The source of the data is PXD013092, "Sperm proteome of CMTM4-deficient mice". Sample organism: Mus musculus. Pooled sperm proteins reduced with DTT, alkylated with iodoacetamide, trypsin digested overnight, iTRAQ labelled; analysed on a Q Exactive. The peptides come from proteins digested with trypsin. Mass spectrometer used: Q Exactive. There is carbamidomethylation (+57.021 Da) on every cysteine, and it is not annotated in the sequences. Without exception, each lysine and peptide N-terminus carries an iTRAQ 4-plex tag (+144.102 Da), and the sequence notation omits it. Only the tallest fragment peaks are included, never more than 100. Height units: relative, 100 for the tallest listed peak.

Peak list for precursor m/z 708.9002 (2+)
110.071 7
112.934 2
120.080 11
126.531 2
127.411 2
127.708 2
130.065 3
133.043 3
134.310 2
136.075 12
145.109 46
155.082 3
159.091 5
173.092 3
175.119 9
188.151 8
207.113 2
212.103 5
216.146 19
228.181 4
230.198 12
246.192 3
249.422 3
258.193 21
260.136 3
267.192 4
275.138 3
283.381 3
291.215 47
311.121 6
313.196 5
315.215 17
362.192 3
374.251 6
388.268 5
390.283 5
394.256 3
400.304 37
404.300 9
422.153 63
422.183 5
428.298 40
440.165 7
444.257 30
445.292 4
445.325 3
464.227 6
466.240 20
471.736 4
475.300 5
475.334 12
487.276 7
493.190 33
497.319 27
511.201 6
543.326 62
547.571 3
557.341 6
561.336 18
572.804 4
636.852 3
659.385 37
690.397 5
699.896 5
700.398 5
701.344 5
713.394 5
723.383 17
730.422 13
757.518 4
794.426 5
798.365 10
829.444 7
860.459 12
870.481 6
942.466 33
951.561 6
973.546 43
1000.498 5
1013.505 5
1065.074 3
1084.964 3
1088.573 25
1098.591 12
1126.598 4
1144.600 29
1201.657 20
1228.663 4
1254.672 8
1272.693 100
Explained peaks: 120.080 -> imm. F | 145.109 -> whole tag | 188.151 -> a1 | 216.146 -> b1 | 291.215 -> y1 | 404.300 -> y2 | 444.257 -> b3 | 475.334 -> y3 | 487.276 -> y7++ | 557.341 -> b4 | 699.896 -> p-H2O++ | 700.398 -> p-H2O++ iso1 | 713.394 -> y5 | 860.459 -> y6 | 942.466 -> b7 | 973.546 -> y7 | 1013.505 -> b8 | 1088.573 -> y8 | 1098.591 -> a9 | 1126.598 -> b9 | 1201.657 -> y9
Candidate: AIDLFTDAIK and a sodium ion in place of a proton (+21.982 Da), position not fixed by the fragments (prob. 0.90)
From protein: Hsc70-interacting protein (St13, Q99L47) | Measured neutral mass: 1415.786 Da